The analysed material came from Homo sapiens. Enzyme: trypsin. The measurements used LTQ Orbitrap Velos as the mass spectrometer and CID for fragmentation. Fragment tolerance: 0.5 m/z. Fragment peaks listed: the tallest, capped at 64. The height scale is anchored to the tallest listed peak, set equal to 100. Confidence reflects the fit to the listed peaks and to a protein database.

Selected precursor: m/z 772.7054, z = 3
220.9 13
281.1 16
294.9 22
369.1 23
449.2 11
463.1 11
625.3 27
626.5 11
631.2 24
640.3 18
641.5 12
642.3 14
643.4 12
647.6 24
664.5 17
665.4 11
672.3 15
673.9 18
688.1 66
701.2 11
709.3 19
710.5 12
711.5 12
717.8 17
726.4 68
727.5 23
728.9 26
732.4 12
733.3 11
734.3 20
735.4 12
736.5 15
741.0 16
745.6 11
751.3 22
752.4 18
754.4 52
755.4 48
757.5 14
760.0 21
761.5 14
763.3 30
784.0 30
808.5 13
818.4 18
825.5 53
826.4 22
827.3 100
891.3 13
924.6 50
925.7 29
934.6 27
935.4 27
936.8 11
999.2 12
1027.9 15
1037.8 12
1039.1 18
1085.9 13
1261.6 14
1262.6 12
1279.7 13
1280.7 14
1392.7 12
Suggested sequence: FN[+0.9840]GESQSPGESGTIVVTLNNHK (30%); FNGESQSPGESGTIVVTLN[+0.9840]NHK (5%); FNGESQSPGESGTIVVTLNN[+0.9840]HK (5%)
Same sequence; the site is what is uncertain.
Precursor neutral mass: 2315.094 Da
Ion assignments (top candidate):
- y(5)+, 625.3
- y(6)+, 726.4
- y(7)+, 825.5
- y(8)+, 924.6
- y(8)++, 463.1
- y(9)+, 1037.8
- y(12)++, 642.3
- y(16)++, 827.3
- y(17)++, 891.3
- y(18)++, 934.6
- y(19)++, 999.2
- y(20)++, 1027.9
- b(4)+, 449.2
- b(6)+, 664.5
- b(7)+, 751.3
- b(13)+, 1279.7
- b(13)++, 640.3
- b(14)+, 1392.7
- b(21)++, 1085.9
- y(6)-NH3+, 709.3
- y(7)-NH3+, 808.5
- b(7)-NH3+, 734.3
- b(13)-H2O+, 1261.6
- b(14)-H2O++, 688.1
- y(6)+ iso1, 727.5
- b(7)-NH3+ iso1, 735.4
- y(7)+ iso1, 826.4
- y(8)+ iso1, 925.7
- b(13)-H2O+ iso1, 1262.6